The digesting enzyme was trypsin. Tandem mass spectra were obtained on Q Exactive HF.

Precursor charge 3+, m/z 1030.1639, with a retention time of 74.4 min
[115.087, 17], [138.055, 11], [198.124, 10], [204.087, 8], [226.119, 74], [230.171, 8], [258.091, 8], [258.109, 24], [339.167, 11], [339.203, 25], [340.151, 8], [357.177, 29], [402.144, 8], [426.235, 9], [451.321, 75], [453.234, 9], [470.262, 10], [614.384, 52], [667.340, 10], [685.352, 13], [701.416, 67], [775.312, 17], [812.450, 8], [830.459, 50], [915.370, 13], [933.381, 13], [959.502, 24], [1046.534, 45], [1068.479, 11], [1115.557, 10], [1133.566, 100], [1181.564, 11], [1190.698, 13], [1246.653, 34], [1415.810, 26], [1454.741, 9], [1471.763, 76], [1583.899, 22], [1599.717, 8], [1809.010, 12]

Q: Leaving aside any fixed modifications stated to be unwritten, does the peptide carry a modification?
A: Affirmative: carbamidomethylation on C9 and a TMTpro tag on K26.

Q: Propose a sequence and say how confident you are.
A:
1) QEVIAGSPC(+57.02)GSLMEGTPQISSEESYK(+304.21) - firm

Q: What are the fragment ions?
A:
198.124,internal PQ-CO
226.119,internal PQ
258.091,internal PC(+57.02)
258.109,b2
339.167,b3-H2O
339.203,internal PQI
340.151,b3-NH3
357.177,b3
402.144,internal GSPC(+57.02)
426.235,internal PQIS
451.321,y1
453.234,b4-NH3
470.262,b4
614.384,y2
667.340,b7-H2O
685.352,b7
701.416,y3
812.450,y4-H2O
830.459,y4
959.502,y5
1046.534,y6
1068.479,b11-H2O
1115.557,y7-H2O
1133.566,y7
1181.564,b12-H2O
1246.653,y8
1454.741,y10-NH3
1471.763,y10
1599.717,b16-H2O

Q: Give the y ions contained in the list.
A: y1, y2, y3, y4, y5, y6, y7, y8 and y10.

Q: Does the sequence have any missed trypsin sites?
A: None.